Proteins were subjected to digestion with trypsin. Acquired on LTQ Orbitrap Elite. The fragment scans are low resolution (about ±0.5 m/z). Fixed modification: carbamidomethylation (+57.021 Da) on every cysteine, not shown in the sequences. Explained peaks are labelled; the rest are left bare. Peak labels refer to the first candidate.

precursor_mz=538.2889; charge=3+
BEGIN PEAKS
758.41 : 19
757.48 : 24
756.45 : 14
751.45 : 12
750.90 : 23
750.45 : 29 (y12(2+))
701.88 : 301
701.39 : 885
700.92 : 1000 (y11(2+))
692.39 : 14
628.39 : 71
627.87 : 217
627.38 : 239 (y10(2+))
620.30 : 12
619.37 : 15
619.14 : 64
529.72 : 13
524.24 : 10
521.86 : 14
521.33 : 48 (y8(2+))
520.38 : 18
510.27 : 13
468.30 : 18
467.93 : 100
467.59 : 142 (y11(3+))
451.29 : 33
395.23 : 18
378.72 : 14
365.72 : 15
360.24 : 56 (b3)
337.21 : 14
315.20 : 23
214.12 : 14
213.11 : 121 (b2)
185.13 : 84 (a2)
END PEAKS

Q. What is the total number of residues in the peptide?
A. It has 13 residues.

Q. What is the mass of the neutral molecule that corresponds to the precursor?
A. Take the m/z, subtract 1.00728, multiply what remains by 3, and you get 1611.845 Da.

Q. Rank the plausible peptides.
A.
1. LVFPDWVPHDFLK, firm

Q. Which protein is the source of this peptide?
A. Pyridine nucleotide-disulfide oxidoreductase (BAE27_04935, A0A1E7YP95), residues 275 to 287 (other genes whose proteins hold it: 2).

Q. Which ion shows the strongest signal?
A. The peak at m/z 700.92 is assigned to y11(2+), which represents the last 11 residues (FPDWVPHDFLK), charge 2+.

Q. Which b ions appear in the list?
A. b2 and b3.